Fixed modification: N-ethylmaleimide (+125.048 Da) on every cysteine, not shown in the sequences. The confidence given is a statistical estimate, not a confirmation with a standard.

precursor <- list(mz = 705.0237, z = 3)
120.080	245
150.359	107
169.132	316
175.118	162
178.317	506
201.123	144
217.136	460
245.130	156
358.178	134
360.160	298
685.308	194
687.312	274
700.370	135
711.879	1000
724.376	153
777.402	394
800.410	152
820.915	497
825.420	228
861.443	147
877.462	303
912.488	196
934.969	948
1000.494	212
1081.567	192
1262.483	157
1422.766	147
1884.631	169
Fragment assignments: 175.118 is y1, 1081.567 is y10, 1422.766 is y13, 711.879 is y13^2, 777.402 is y14^2, 820.915 is y15^2, 877.462 is y16^2, 934.969 is y17^2, 1000.494 is y18^2, 245.130 is b2, 360.160 is b3, 217.136 is a2, 201.123 is internal-LS
Hits:
1. LMDLSMPIMGGHEATQIIR - highly likely
Chemical formula: C90H153N25O27S3 | Calculated mass: 2112.0530 Da | Precursor mass error: -1.8 ppm | Intensity explained: 61% | Bond coverage: 8 of 18 | Order not shown by the fragments: P7-M9, G10-I18

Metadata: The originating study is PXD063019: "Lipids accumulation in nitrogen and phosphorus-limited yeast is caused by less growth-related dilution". The study covers Yarrowia lipolytica and Rhodotorula toruloides. Recorded for this sample: strain: IFO0880; material: cells; method: label-free data-dependent acquisition, Orbitrap Fusion Lumos. Proteins were subjected to digestion with trypsin. Fragmentation | HCD.